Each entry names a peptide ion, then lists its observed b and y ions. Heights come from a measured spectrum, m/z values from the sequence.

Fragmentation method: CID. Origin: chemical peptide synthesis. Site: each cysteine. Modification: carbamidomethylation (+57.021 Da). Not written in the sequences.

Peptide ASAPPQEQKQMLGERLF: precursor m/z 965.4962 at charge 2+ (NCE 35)
327.1663 = 1 (b4+)
424.2191 = 3 (b5+)
435.2714 = 19 (y3+)
469.2405 = 1 (b9++)
497.2629 = 1 (y8++)
533.2698 = 1 (b10++)
552.2776 = 3 (b6+)
561.3104 = 1 (y9++)
564.3140 = 7 (y4+)
621.3355 = 52 (y5+)
625.3397 = 2 (y10++)
655.3321 = 1 (b12++)
681.3203 = 12 (b7+)
683.8428 = 1 (b13++)
734.4196 = 33 (y6+)
748.3641 = 2 (b14++)
802.4167 = 55 (y13++)
809.3788 = 10 (b8+)
826.4147 = 35 (b15++)
850.9431 = 999 (y14++)
865.4600 = 44 (y7+)
882.9567 = 46 (b16++)
886.4616 = 132 (y15++)
929.9777 = 10 (y16++)
937.4738 = 10 (b9+)
993.5186 = 39 (y8+)
1065.5323 = 12 (b10+)
1121.6135 = 26 (y9+)
1196.5729 = 13 (b11+)
1249.6721 = 40 (y10+)
1309.6569 = 22 (b12+)
1366.6783 = 3 (b13+)
1378.7147 = 17 (y11+)
1495.7209 = 8 (b14+)
1506.7733 = 5 (y12+)
1603.8260 = 31 (y13+)
1651.8220 = 1 (b15+)
1700.8789 = 6 (y14+)
1771.9160 = 1 (y15+)

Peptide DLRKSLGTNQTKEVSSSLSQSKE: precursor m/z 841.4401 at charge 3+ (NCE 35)
246.1266 = 32 (y4++)
257.1608 = 34 (b4++)
276.1554 = 223 (y2+)
346.1847 = 85 (y6++)
357.2189 = 82 (b6++)
363.1874 = 210 (y3+)
385.2194 = 81 (b3+)
433.2167 = 61 (y8++)
436.2534 = 131 (b8++)
491.2460 = 145 (y4+)
493.2749 = 61 (b9++)
513.3143 = 158 (b4+)
526.2669 = 149 (y10++)
557.3042 = 154 (b10++)
578.2780 = 295 (y5+)
600.3464 = 184 (b5+)
654.8357 = 240 (y12++)
671.8755 = 589 (b12++)
691.3621 = 266 (y6+)
705.3596 = 324 (y13++)
713.4304 = 640 (b6+)
736.3968 = 562 (b13++)
769.3889 = 507 (y14++)
770.4519 = 258 (b7+)
778.3941 = 406 (y7+)
785.9310 = 999 (b14++)
826.4103 = 309 (y15++)
829.4470 = 670 (b15++)
865.4261 = 254 (y8+)
871.4996 = 128 (b8+)
872.9630 = 216 (b16++)
876.9341 = 112 (y16++)
905.4449 = 180 (y17++)
916.4791 = 404 (b17++)
952.4582 = 894 (y9+)
973.0211 = 275 (b18++)
985.5425 = 265 (b9+)
1005.5029 = 307 (y19++)
1016.5371 = 511 (b19++)
1051.5266 = 440 (y10+)
1069.5504 = 219 (y20++)
1080.5664 = 904 (b20++)
1113.6011 = 646 (b10+)
1124.0824 = 983 (b21++)
1147.6010 = 110 (y21++)
1180.5692 = 514 (y11+)
1188.1299 = 173 (b22++)
1214.6488 = 58 (b11+)
1308.6642 = 157 (y12+)
1342.7438 = 41 (b12+)
1409.7118 = 78 (y13+)
1471.7864 = 22 (b13+)
1657.8867 = 7 (b15+)
1752.8610 = 3 (y16+)

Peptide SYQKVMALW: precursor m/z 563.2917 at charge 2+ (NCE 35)
205.0972 = 510 (y1+)
251.1026 = 122 (b2+)
254.1317 = 2 (b4++)
303.6659 = 8 (b5++)
318.1812 = 290 (y2+)
369.1862 = 4 (b6++)
374.2147 = 5 (y6++)
379.1612 = 70 (b3+)
389.2183 = 172 (y3+)
404.7047 = 33 (b7++)
438.2440 = 131 (y7++)
461.2468 = 253 (b8++)
507.2562 = 69 (b4+)
520.2588 = 168 (y4+)
606.3246 = 116 (b5+)
619.3272 = 62 (y5+)
737.3651 = 313 (b6+)
747.4222 = 166 (y6+)
808.4022 = 369 (b7+)
875.4808 = 354 (y7+)
921.4863 = 999 (b8+)

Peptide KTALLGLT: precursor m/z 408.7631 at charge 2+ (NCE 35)
120.0655 = 111 (y1+)
207.6392 = 1 (b4++)
230.1499 = 25 (b2+)
233.1496 = 43 (y2+)
264.1812 = 1 (b5++)
290.1711 = 140 (y3+)
292.6920 = 7 (b6++)
301.1870 = 25 (b3+)
349.2340 = 222 (b7++)
414.2711 = 87 (b4+)
516.3392 = 39 (y5+)
527.3552 = 551 (b5+)
584.3766 = 171 (b6+)
587.3763 = 22 (y6+)
688.4240 = 3 (y7+)
697.4607 = 999 (b7+)

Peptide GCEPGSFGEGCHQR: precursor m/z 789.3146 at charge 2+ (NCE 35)
303.1775 = 28 (y2+)
347.1020 = 14 (b3+)
422.1799 = 5 (y7++)
440.2365 = 28 (y3+)
444.1548 = 2 (b4+)
495.7141 = 7 (y8++)
501.1762 = 7 (b5+)
539.2302 = 23 (y9++)
567.7409 = 18 (y10++)
588.2083 = 18 (b6+)
600.2671 = 20 (y4+)
616.2673 = 999 (y11++)
638.2295 = 1 (b12++)
657.2886 = 132 (y5+)
680.7886 = 33 (y12++)
702.2588 = 2 (b13++)
735.2767 = 64 (b7+)
760.8039 = 6 (y13++)
786.3312 = 1 (y6+)
792.2981 = 1 (b8+)
843.3526 = 182 (y7+)
921.3407 = 39 (b9+)
978.3622 = 4 (b10+)
990.4210 = 100 (y8+)
1077.4530 = 43 (y9+)
1134.4745 = 31 (y10+)
1138.3928 = 14 (b11+)
1231.5272 = 192 (y11+)
1275.4518 = 34 (b12+)
1360.5698 = 12 (y12+)
1403.5103 = 23 (b13+)

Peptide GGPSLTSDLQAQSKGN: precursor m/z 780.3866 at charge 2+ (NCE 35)
299.1350 = 26 (b4+)
318.1772 = 104 (y3+)
405.2092 = 424 (y4+)
412.2191 = 180 (b5+)
423.2274 = 4 (y8++)
513.2667 = 125 (b6+)
524.2569 = 5 (y10++)
533.2678 = 206 (y5+)
600.2988 = 57 (b7+)
604.3049 = 713 (y6+)
631.3228 = 24 (y12++)
674.8388 = 5 (y13++)
685.8492 = 57 (b14++)
714.3599 = 790 (b15++)
715.3257 = 403 (b8+)
723.3652 = 419 (y14++)
732.3635 = 272 (y7+)
751.8759 = 25 (y15++)
828.4098 = 276 (b9+)
845.4476 = 305 (y8+)
956.4683 = 449 (b10+)
960.4745 = 292 (y9+)
1027.5055 = 342 (b11+)
1047.5065 = 675 (y10+)
1148.5542 = 999 (y11+)
1155.5641 = 557 (b12+)
1242.5961 = 196 (b13+)
1261.6383 = 130 (y12+)
1348.6703 = 30 (y13+)
1370.6910 = 36 (b14+)
1427.7125 = 13 (b15+)
1445.7230 = 1 (y14+)

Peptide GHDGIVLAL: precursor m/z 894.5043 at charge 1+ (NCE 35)
310.1146 = 14 (b3+)
316.2231 = 2 (y3+)
367.1360 = 12 (b4+)
415.2915 = 3 (y4+)
480.2201 = 125 (b5+)
528.3755 = 1 (y5+)
579.2885 = 294 (b6+)
585.3970 = 4 (y6+)
692.3726 = 634 (b7+)
700.4240 = 11 (y7+)
763.4097 = 999 (b8+)
837.4828 = 3 (y8+)

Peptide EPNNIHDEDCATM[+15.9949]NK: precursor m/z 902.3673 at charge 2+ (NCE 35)
408.1911 = 34 (y3+)
428.1704 = 12 (y7++)
509.2388 = 101 (y4+)
550.2051 = 177 (y9++)
568.2725 = 96 (b5+)
580.2759 = 54 (y5+)
705.3315 = 20 (b6+)
732.2981 = 126 (y12++)
740.3066 = 558 (y6+)
789.3196 = 423 (y13++)
820.3584 = 111 (b7+)
829.3145 = 110 (b14++)
837.8459 = 999 (y14++)
855.3335 = 118 (y7+)
949.4010 = 22 (b8+)
984.3761 = 174 (y8+)
1064.4280 = 110 (b9+)
1099.4031 = 371 (y9+)
1224.4586 = 58 (b10+)
1236.4619 = 488 (y10+)
1295.4957 = 13 (b11+)
1349.5460 = 25 (y11+)
1396.5433 = 12 (b12+)
1463.5890 = 57 (y12+)
1543.5787 = 16 (b13+)

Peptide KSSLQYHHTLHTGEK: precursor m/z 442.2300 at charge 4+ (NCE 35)
147.1128 = 44 (y1+)
152.0868 = 2 (b3++)
167.0921 = 5 (y3++)
208.6288 = 4 (b4++)
216.1343 = 7 (b2+)
217.6159 = 6 (y4++)
262.4766 = 2 (y7+++)
276.1554 = 10 (y2+)
286.1454 = 106 (y5++)
303.1663 = 4 (b3+)
308.1629 = 12 (y8+++)
333.1768 = 39 (y3+)
342.6874 = 6 (y6++)
353.8492 = 34 (y9+++)
354.1898 = 34 (b6++)
361.5174 = 17 (b9+++)
393.2112 = 44 (y7++)
399.2121 = 51 (b10+++)
408.2036 = 32 (y10+++)
416.2504 = 40 (b4+)
422.7192 = 111 (b7++)
444.8984 = 13 (b11+++)
450.8898 = 13 (y11+++)
461.7407 = 98 (y8++)
478.5810 = 28 (b12+++)
488.5845 = 71 (y12+++)
491.2487 = 33 (b8++)
497.5881 = 24 (b13+++)
517.5952 = 140 (y13+++)
530.2701 = 112 (y9++)
540.6024 = 999 (b14+++)
544.3090 = 95 (b5+)
571.2834 = 72 (y5+)
598.3146 = 81 (b10++)
611.8018 = 91 (y10++)
666.8440 = 83 (b11++)
675.8311 = 63 (y11++)
684.3675 = 12 (y6+)
707.3723 = 11 (b6+)
717.3679 = 4 (b12++)
732.3731 = 73 (y12++)
745.8786 = 3 (b13++)
775.8892 = 21 (y13++)
785.4152 = 12 (y7+)
810.3999 = 1 (b14++)
819.4052 = 2 (y14++)
844.4312 = 4 (b7+)
922.4741 = 7 (y8+)
981.4901 = 2 (b8+)
1059.5330 = 1 (y9+)